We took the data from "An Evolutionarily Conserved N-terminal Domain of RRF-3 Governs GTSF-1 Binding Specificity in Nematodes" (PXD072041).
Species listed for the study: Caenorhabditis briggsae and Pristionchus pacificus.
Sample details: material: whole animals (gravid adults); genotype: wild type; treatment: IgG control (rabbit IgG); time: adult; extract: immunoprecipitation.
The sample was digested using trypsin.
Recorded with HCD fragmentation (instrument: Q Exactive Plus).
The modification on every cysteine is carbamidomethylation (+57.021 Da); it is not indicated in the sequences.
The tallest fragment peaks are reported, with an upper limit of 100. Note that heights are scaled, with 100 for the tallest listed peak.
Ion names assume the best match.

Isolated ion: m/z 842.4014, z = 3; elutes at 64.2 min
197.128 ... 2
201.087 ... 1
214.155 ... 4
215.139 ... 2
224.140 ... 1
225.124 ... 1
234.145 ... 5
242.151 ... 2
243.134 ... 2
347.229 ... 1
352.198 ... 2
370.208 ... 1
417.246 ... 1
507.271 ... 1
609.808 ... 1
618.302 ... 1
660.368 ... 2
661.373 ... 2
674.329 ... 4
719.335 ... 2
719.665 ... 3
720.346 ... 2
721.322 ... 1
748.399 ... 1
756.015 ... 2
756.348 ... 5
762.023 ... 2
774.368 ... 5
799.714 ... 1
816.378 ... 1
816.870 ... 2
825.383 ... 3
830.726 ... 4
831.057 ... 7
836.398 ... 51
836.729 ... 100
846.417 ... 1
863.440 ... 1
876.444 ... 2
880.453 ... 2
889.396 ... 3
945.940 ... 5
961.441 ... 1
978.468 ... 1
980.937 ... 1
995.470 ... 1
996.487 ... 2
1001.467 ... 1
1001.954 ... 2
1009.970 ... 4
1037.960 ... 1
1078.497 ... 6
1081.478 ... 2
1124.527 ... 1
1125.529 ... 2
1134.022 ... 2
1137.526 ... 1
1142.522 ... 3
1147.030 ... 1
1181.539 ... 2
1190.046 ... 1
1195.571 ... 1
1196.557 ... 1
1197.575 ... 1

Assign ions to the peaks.
int(AE) = 201.09 | a(2) = 214.16 | b(2)-H2O = 224.14 | b(2)-NH3 = 225.12 | y(2) = 234.15 | b(2) = 242.15 | y(3) = 347.23 | b(3)-H2O = 352.20 | b(3) = 370.21 | b(4) = 507.27 | y(11)++ = 609.81 | b(5)-NH3 = 618.30 | y(12)++ = 674.33 | y(19)+++ = 719.34 | y(19)+++ 13C = 719.67 | y(20)+++ = 762.02 | y(14)++ = 774.37 | y(21)+++ = 799.71 | b(14)-H2O++ = 816.38 | b(14)-NH3++ = 816.87 | b(14)++ = 825.38 | parent-H2O+++ = 836.40 | parent-NH3+++ = 836.73 | b(7)-NH3 = 846.42 | b(7) = 863.44 | y(8) = 876.44 | y(17)++ = 945.94 | b(8)-NH3 = 961.44 | b(8) = 978.47 | b(17)-NH3++ = 980.94 | y(18)++ = 1009.97 | b(18)-NH3++ = 1037.96 | y(19)++ = 1078.50 | b(19)-NH3++ = 1081.48 | y(20)-NH3++ = 1134.02 | b(20)-H2O++ = 1137.53 | y(20)++ = 1142.52 | b(21)-NH3++ = 1181.54 | b(21)++ = 1190.05

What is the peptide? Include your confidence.
#1 QIQHQLDDAEERADQAENSLSK: 0.99